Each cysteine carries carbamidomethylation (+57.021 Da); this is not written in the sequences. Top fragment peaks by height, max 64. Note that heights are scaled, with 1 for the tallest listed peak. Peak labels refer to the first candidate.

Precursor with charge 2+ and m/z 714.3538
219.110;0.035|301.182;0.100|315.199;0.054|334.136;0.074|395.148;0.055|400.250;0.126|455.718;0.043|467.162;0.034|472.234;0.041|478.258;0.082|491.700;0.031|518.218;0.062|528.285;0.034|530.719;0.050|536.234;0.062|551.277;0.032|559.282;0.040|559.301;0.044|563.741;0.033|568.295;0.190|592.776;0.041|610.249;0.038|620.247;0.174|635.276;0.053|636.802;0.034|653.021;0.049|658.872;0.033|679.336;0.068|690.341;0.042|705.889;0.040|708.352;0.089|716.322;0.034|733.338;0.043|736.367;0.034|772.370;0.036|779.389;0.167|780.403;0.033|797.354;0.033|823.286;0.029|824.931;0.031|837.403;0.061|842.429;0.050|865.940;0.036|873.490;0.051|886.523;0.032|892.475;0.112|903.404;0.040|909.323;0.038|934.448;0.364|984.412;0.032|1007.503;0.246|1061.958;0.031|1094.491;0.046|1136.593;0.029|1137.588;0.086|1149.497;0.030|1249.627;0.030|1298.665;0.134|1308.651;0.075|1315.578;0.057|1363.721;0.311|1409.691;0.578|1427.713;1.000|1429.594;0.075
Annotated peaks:
301.182	y3
400.250	y4
779.389	y7
892.475	y8
1007.503	y9
568.295	y10^2
1298.665	y11
536.234	b4
592.776	b10^2
559.301	y10-H2O^2
518.218	b4-H2O
733.338	b6-NH3
Ranked matches:
#1 EYKDLTYDVGPK (99%)
Chemical formula: C65H98N14O22
Mass error: -3.5 ppm
Cleavages seen: 8 of 11
From protein: Cysteine-rich secretory protein 1 (Crisp1, Q03401)
Protein's organism: Mus musculus
Measured neutral mass: 1426.693 Da
Order not shown by the fragments: T6-D8, P11-K12

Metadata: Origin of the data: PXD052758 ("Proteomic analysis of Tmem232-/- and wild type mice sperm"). Derived from Mus musculus. Sample details: material: sperm from caudal epididymis; time: 8 weeks old; multiplexed genotypes: Tmem232 knockout and wild type. Proteolysis was carried out with trypsin. MS instrument: timsTOF Pro. Peaks come from MaxQuant's processed lists, in which most multiply charged fragments are given as 1+.